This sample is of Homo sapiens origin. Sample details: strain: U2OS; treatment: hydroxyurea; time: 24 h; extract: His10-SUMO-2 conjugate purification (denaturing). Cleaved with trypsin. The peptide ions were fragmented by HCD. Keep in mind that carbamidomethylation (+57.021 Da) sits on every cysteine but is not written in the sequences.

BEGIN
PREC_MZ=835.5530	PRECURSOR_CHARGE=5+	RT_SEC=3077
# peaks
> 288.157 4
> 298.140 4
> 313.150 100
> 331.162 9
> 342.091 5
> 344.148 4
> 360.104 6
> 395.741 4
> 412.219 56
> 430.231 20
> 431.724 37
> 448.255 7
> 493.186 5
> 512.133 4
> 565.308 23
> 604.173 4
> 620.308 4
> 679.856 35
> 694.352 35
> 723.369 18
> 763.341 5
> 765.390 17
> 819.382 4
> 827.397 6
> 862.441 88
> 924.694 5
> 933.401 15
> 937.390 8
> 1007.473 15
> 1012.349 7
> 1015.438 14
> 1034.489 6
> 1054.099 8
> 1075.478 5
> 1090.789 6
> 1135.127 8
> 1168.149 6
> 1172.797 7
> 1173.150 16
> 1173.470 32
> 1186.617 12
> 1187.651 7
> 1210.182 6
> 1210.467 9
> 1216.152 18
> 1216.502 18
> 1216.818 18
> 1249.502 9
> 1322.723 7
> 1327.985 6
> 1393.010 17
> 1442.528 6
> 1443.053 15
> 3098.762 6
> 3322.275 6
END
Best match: [+43.0058]-SVTVVEDDEDEDGDDLLHHHHGSHCSSSGDPAEYNLR
ID confidence: 0.90
Mods: carbamylation on the N-terminus
Formula: C169H249N53O70S
Calculated mass: 4172.7275 Da
Intensity explained: 54%
Backbone bonds with an ion: 10 of 36
Source protein: Prelamin-A/C (LMNA, P02545)
Position in protein: 546-582
Observed mass: 4172.729 Da
Identified fragments: {"298.140": "internal-PAE", "313.150": "b3-H2O", "331.162": "b3", "342.091": "internal-EDD-H2O", "344.148": "internal-VED", "360.104": "internal-EDD", "412.219": "b4-H2O", "430.231": "b4", "431.724": "y7^2", "565.308": "y4", "694.352": "y5", "765.390": "y6", "862.441": "y7", "933.401": "y25^3", "937.390": "y17^2", "1034.489": "y9", "1172.797": "y31^3"}